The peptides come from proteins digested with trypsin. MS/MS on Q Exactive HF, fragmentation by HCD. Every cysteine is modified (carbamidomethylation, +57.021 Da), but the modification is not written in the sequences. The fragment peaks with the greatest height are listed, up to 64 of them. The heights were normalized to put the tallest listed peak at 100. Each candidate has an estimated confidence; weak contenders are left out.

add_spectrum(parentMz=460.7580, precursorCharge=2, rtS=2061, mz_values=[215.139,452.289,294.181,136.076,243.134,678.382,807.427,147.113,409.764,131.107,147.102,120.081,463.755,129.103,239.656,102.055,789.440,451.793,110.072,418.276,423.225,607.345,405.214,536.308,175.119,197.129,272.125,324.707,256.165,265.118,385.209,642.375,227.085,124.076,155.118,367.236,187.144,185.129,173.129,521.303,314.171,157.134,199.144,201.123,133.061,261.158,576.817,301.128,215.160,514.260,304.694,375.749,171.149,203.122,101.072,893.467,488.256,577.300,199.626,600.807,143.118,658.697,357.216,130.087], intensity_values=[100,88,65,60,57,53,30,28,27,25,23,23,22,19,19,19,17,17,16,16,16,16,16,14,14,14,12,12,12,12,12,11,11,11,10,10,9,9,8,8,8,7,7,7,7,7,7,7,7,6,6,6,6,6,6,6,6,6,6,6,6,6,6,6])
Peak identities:
- 147.113: y1 +K
- 294.181: y2 +F
- 423.225: y3 +E
- 536.308: y4 +L
- 607.345: y5 +A
- 678.382: y6 +A
- 807.427: y7 +E
- 243.134: b2 +LE
- 314.171: b3 +A
- 385.209: b4 +A
- 129.103: y1-H2O
- 130.087: y1-NH3
- 405.214: y3-H2O
- 215.139: a2
- 357.216: a4
- 256.165: int(AAL)
- 272.125: int(EAA)
- 102.055: immonium E
- 120.081: immonium F
Interpretation: LEAALEFK
Assignment confidence: high
Alternatives: -
Mods: none
Calculated monoisotopic mass: 919.5015 Da
Precursor mass error: -0.0 ppm
Share of listed intensity explained: 46%
Bonds covered: 7 of 7
Precursor neutral mass: 919.501 Da
Order not shown by the fragments: none